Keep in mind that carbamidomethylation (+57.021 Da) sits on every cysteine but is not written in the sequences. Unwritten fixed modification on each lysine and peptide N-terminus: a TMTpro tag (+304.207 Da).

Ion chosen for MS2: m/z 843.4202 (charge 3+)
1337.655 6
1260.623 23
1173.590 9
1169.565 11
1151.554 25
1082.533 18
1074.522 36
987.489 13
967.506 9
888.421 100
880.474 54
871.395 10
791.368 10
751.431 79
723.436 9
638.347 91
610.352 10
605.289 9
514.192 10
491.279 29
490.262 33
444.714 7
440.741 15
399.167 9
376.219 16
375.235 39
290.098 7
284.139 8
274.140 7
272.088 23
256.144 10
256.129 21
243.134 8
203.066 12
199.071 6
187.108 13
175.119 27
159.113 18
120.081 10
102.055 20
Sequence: GEFLESDSVSVSVPWDDSLR, 0.99
Formula: C105[13C]7H171N25[15N]2O39
Monoisotopic mass: 2527.2403 Da
Precursor error: -0.6 ppm
Intensity explained: 96%
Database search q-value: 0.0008
Source protein: Nestin (NES, P48681)
Residues: 1455-1474
Order not fixed by the main ion series: G1-E2, S18-L19
Interpreted peaks:
175.119 → y(1)
375.235 → y(3)
490.262 → y(4)
605.289 → y(5)
791.368 → y(6)
888.421 → y(7)
444.714 → y(7)(2+)
987.489 → y(8)
1074.522 → y(9)
1173.590 → y(10)
1260.623 → y(11)
491.279 → b(2)
638.347 → b(3)
751.431 → b(4)
880.474 → b(5)
967.506 → b(6)
1082.533 → b(7)
1169.565 → b(8)
871.395 → y(7)-NH3
1151.554 → b(8)-H2O
1337.655 → b(10)-H2O
610.352 → a(3)
723.436 → a(4)
159.113 → int SV-CO
187.108 → int SV
203.066 → int SD
243.134 → int LE
256.129 → int SVS-H2O
256.144 → int PW-CO
272.088 → int SDS-H2O
274.140 → int SVS
284.139 → int PW
290.098 → int SDS
399.167 → int PWD
514.192 → int PWDD
102.055 → imm(E)
120.081 → imm(F)

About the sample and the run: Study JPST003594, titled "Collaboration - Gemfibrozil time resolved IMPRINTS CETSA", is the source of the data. organism=Homo sapiens. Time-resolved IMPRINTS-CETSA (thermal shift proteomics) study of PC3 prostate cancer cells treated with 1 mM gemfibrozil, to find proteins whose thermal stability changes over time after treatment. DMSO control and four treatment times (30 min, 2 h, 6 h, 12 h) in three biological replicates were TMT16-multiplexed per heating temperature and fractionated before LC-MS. Sample details: strain: PC3; fraction: 5. Protein cleavage by trypsin. Note that the data were acquired on Q Exactive with HCD fragmentation.